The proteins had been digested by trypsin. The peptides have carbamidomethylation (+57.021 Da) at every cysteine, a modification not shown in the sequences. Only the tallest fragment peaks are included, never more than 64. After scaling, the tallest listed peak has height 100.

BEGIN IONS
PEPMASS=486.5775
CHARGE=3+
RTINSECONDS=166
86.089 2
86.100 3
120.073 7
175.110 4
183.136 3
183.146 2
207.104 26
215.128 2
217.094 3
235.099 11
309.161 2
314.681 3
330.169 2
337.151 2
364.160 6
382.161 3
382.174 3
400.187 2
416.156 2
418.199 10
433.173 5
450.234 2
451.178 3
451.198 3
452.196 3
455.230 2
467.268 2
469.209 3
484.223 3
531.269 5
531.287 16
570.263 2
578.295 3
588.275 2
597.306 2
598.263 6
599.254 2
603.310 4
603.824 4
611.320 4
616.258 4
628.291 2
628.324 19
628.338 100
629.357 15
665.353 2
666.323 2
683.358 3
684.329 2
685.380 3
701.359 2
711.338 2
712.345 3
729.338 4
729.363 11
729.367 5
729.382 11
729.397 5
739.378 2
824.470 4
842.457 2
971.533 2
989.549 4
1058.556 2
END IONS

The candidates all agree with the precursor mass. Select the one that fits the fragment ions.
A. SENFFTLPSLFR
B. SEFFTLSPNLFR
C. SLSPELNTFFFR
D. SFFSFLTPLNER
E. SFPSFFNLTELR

D: SFFSFLTPLNER. Matched b and y ions per candidate: 0 for A, 0 for B, 0 for C, 9 for D and 0 for E.

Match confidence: 0.99
Peak labels:
mz,ion
217.094,b2-H2O
364.160,b3-H2O
382.174,b3
400.187,y3-H2O
418.199,y3
451.198,b4-H2O
469.209,b4
531.287,y4
598.263,b5-H2O
603.310,y10-H2O(2+)
611.320,y5-NH3
628.338,y5
701.359,a6
711.338,b6-H2O
712.345,y6-NH3
729.363,b6
729.367,precursor(2+)
729.382,y6
824.470,y7-H2O
842.457,y7
971.533,y8-H2O
989.549,y8
1058.556,y9-H2O